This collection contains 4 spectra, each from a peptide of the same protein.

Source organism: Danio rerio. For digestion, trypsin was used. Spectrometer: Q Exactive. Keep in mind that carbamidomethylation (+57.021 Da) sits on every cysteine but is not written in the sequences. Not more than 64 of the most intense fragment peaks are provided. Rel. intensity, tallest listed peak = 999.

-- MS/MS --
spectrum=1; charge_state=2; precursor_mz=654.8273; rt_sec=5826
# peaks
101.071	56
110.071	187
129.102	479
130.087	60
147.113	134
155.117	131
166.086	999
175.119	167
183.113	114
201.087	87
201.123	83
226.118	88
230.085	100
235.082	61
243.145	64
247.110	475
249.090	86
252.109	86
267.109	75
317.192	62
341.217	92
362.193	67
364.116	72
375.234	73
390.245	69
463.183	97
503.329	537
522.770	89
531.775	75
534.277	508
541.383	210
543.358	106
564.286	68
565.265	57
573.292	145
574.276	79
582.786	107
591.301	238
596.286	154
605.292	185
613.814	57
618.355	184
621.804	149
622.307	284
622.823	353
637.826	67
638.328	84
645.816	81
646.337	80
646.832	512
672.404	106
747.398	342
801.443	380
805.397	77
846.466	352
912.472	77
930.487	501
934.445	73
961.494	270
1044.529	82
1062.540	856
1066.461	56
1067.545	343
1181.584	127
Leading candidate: VM[+15.9949]TDVEDLRSK
Est. probability: 99%
Ion assignments: {"y1": 147.113, "y3": 390.245, "y4": 503.329, "y5": 618.355, "y6": 747.398, "y7": 846.466, "y8": 961.494, "y9": 1062.540, "y9^2": 531.775, "y10^2": 605.292, "b2": 247.110, "b4": 463.183, "y1-18": 129.102, "y1-17": 130.087, "y9-18": 1044.529, "y9-18^2": 522.770, "y10-64^2": 573.292, "y10-18^2": 596.286, "b2-64": 183.113, "precursor-64^2": 622.823, "precursor-18^2": 645.816, "int M[+15.9949]TD": 364.116}
Further peaks fit a co-eluting peptide: KNHEEELLAAR/2 at m/z 655.35, with y1 175.119, b2 243.145, y3 317.192, y5 543.358, y6 672.404, y7 801.443, y8 930.487, y9 1067.545, y10 1181.584

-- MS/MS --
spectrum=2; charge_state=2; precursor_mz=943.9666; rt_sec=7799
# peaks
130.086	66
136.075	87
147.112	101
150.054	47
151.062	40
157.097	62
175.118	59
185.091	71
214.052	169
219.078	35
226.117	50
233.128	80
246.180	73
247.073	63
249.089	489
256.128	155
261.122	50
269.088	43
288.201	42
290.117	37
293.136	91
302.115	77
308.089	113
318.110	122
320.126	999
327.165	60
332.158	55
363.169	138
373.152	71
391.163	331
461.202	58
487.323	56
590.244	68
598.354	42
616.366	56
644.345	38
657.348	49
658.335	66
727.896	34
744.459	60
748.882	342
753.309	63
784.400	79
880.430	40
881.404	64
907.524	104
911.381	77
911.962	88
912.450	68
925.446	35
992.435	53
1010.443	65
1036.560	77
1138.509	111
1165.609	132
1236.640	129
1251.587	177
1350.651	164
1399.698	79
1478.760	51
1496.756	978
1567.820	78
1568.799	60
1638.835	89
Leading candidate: TM[+15.9949]AAPYAEEYKEQLVK
Est. probability: 99%
Ion assignments: {"y1": 147.112, "y2": 246.180, "y4": 487.323, "y5": 616.366, "y6": 744.459, "y7": 907.524, "y8": 1036.560, "y9": 1165.609, "y10": 1236.640, "y11": 1399.698, "y12": 1496.756, "y12^2": 748.882, "y13^2": 784.400, "y14": 1638.835, "b2": 249.089, "b3": 320.126, "b4": 391.163, "y1-17": 130.086, "y5-18": 598.354, "b2-64": 185.091, "b3-64": 256.128, "b3-18": 302.115, "b4-64": 327.165, "b4-18": 373.152, "a4": 363.169, "precursor-64^2": 911.962, "int M[+15.9949]A": 219.078, "int PY-28": 233.128, "int PY": 261.122, "int M[+15.9949]AA": 290.117, "int APY": 332.158, "int PYAE": 461.202, "int PYAEE": 590.244, "int PYAEEY": 753.309, "immonium Y": 136.075}

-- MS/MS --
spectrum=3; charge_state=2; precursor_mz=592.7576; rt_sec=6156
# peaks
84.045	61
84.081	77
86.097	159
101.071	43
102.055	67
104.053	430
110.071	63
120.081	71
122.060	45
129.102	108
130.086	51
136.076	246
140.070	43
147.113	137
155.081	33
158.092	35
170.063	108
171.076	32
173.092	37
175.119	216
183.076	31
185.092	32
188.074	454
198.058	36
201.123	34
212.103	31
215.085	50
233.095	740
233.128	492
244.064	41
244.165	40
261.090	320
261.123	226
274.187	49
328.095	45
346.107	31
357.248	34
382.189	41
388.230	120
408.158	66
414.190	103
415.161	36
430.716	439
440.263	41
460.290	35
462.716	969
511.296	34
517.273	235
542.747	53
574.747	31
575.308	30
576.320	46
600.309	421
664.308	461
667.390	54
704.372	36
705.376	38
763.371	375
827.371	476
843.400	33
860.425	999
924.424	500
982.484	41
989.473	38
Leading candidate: MEPYM[+15.9949]ENVR
Est. probability: 99%
Ion assignments: {"y1": 175.119, "y2": 274.187, "y3": 388.230, "y4": 517.273, "y5": 664.308, "y6": 827.371, "y6^2": 414.190, "y7": 924.424, "y7^2": 462.716, "b2": 261.090, "y1-17": 158.092, "y5-64": 600.309, "y6-64": 763.371, "y6-64^2": 382.189, "y7-64": 860.425, "y7-64^2": 430.716, "y8-64": 989.473, "a2": 233.095, "int PY-28": 233.128, "int PY": 261.123, "int PYM[+15.9949]": 408.158, "immonium E-18": 84.045, "immonium E": 102.055, "immonium M": 104.053, "immonium Y": 136.076}

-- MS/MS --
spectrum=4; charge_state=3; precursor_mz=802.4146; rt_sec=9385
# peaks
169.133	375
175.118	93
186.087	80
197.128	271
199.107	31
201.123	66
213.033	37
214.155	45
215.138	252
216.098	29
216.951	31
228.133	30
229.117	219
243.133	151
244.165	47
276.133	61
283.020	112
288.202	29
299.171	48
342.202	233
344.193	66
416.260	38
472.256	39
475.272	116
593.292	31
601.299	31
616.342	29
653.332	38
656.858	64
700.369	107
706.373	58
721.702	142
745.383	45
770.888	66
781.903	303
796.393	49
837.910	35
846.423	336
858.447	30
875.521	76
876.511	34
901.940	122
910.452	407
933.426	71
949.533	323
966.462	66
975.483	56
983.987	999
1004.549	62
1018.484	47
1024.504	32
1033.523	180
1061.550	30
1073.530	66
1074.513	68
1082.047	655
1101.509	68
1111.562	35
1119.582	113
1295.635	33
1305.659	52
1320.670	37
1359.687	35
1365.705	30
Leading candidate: LEPVFQEYSALNRQNAEQLR
Est. probability: 99%
Ion assignments: {"y1": 175.118, "y2": 288.202, "y3": 416.260, "y5": 616.342, "y7": 858.447, "y11^2": 656.858, "y12^2": 700.369, "y13^2": 781.903, "y14^2": 846.423, "y15^2": 910.452, "y16^2": 983.987, "y17^2": 1033.523, "y18^2": 1082.047, "y18^3": 721.702, "b2": 243.133, "y9-17": 1111.562, "y14-17^2": 837.910, "y15-17^2": 901.940, "y18-17^2": 1073.530, "a2": 215.138, "int PV-28": 169.133, "int NA": 186.087, "int PV": 197.128, "int LN": 228.133, "int FQ": 276.133, "int ALN": 299.171, "int PVF": 344.193, "int PVFQ": 472.256, "int PVFQE": 601.299}

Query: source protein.
Apolipoprotein A-Ia (apoa1a, O42363).

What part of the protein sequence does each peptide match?
VMTDVEDLRSK (106-116), LEPVFQEYSALNRQNAEQLR (139-158), TMAAPYAEEYKEQLVK (203-218), MEPYMENVR (238-246).

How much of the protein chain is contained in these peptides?
21% of the sequence (56 out of 262 residues).